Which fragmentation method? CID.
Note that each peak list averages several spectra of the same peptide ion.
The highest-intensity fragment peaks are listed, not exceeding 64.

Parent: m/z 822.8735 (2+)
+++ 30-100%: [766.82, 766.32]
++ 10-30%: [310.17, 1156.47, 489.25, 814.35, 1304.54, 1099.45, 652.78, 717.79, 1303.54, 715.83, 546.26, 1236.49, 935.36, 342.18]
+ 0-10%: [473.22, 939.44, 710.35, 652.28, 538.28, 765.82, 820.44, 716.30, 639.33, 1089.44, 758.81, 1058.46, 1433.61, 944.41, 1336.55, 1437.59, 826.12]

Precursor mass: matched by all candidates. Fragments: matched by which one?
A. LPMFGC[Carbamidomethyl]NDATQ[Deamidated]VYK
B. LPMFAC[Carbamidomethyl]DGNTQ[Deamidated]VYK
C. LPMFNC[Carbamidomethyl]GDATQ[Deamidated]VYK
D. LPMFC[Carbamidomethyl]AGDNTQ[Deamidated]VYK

Option A. Matched b and y ions: 16 for A, 11 for B, 13 for C and 11 for D.

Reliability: 99%
Fragment matches: y2 310.17; b3 342.18; b4 489.25; y4 538.28; b5 546.26; y5 639.33; y11^2 652.28; y11^2 13C 652.78; y6 710.35; y12^2 717.79; y13^2 766.32; y13^2 13C 766.82; precursor-NH3^2 814.35; b8 935.36; y8 939.44; b10-H2O 1089.44; y9 1099.45; y10 1156.47; b11 1236.49; y11 1303.54; y11 13C 1304.54